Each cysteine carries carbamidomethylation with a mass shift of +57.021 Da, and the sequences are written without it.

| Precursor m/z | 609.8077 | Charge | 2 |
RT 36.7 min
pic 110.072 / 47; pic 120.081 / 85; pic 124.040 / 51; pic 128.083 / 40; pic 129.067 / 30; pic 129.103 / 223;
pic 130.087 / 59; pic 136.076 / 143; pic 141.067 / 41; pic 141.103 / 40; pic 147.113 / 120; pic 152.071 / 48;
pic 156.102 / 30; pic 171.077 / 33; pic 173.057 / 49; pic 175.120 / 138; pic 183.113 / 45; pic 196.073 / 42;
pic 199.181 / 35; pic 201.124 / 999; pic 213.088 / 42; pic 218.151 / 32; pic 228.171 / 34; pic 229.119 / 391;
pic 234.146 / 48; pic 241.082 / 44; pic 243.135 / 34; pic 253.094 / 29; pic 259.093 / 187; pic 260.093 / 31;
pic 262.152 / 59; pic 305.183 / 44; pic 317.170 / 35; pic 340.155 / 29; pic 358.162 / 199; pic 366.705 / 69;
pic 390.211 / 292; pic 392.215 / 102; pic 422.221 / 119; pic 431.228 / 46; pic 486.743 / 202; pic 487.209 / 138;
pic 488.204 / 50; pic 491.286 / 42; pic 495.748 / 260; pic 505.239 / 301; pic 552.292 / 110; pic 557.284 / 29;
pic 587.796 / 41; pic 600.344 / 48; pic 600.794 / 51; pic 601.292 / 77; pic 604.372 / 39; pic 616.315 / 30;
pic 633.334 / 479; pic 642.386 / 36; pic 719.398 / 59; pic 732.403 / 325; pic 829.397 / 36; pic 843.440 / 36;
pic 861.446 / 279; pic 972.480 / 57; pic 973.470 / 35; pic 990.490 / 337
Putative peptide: DIEEVKDQSR
P(correct): 0.99
Chemical formula: C49H83N15O21
Calculated monoisotopic mass: 1217.5888 Da
Intensity explained: 74%
Backbone bonds with an ion: 9 of 9
Source protein: Interferon regulatory factor 1 (IRF1, P10914)
Peptide ends: one end was not made by the enzyme
Order not shown by the fragments: none
Fragment matches: y1 175.120; a2 201.124; int. VK 228.171; b2 229.119; int. EE-H2O 241.082; int. IE 243.135; int. EE 259.093; y2 262.152; y5++ 317.170; b3-H2O 340.155; b3 358.162; y6++ 366.705; y3 390.211; y7-H2O++ 422.221; y7++ 431.228; y8-H2O++ 486.743; b4 487.209; y8++ 495.748; y4 505.239; y9++ 552.292; precursor-H2O++ 600.794; precursor-NH3++ 601.292; y5 633.334; y6 732.403; b7 829.397; y7-H2O 843.440; y7 861.446; y8-H2O 972.480; y8-NH3 973.470; y8 990.490

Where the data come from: Origin (species): Homo sapiens. Digestion enzyme: trypsin. Mass spectrometer: Q Exactive HF-X. Fragmentation method: HCD.